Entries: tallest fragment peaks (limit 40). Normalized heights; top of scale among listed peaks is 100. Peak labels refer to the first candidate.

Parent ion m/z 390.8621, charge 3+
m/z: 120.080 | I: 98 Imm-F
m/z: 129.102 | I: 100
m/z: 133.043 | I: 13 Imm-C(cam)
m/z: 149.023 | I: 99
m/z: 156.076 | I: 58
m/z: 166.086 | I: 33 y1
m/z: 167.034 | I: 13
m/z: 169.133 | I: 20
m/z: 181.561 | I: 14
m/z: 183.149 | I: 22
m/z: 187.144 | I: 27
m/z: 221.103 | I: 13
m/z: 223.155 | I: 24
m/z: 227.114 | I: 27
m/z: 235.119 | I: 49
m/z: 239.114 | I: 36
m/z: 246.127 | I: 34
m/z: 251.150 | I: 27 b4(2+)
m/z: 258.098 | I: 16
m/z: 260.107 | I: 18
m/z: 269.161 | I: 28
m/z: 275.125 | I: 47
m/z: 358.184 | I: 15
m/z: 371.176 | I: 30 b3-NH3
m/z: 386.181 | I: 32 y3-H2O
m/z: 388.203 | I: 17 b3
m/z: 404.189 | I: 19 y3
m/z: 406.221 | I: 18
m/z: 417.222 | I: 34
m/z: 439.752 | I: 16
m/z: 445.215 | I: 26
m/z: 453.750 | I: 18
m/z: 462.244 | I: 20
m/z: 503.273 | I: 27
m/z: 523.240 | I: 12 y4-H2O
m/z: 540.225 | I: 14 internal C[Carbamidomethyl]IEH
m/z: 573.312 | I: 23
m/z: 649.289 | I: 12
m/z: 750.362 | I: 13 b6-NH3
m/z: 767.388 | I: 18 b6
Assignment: KVC[Carbamidomethyl]IEHHTF
Certainty: 95%
PTMs: carbamidomethylation on C3 | Theoretical neutral mass: 1169.5652 Da | Error: -0.6 ppm | Explained intensity: 28% | From protein: Band 4.1-like protein 1 (EPB41L1, Q9H4G0) | Position in protein: 365-373

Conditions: The sample was obtained from Homo sapiens. Peptides were produced with chymotrypsin as the protease. How were the spectra acquired? On Orbitrap Eclipse, using HCD.